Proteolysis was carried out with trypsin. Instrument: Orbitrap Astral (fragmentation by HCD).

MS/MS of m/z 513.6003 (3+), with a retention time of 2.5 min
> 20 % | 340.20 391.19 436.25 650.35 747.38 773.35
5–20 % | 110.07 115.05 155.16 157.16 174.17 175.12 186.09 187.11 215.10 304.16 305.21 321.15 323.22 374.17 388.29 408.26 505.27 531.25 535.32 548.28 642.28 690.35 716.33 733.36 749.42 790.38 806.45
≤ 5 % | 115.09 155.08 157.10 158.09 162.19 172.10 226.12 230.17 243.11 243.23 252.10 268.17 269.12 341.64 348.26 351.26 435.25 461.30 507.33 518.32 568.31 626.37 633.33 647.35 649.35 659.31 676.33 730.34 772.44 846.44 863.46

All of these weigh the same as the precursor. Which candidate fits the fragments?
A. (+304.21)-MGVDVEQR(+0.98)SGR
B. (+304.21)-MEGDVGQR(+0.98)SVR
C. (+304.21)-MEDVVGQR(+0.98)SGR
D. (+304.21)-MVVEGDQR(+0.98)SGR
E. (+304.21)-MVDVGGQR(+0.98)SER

Choice E ((+304.21)-MVDVGGQR(+0.98)SER). Matched b and y fragment ions: 4 for A, 2 for B, 2 for C, 3 for D and 13 for E.

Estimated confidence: 90%
Peak assignments:
115.05 → int(GG)
157.10 → int(VG)
158.09 → y1-NH3
175.12 → y1
186.09 → int(GQ)
187.11 → int(VD-CO)
215.10 → int(VD)
243.11 → int(GGQ)
304.16 → y2
305.21 → cleaved tag
391.19 → y3
408.26 → a1
436.25 → b1
507.33 → a2
531.25 → y4-NH3
535.32 → b2
548.28 → y4
650.35 → b3
659.31 → y5-NH3
676.33 → y5
716.33 → y6-NH3
733.36 → y6
749.42 → b4
773.35 → y7-NH3
790.38 → y7
806.45 → b5
863.46 → b6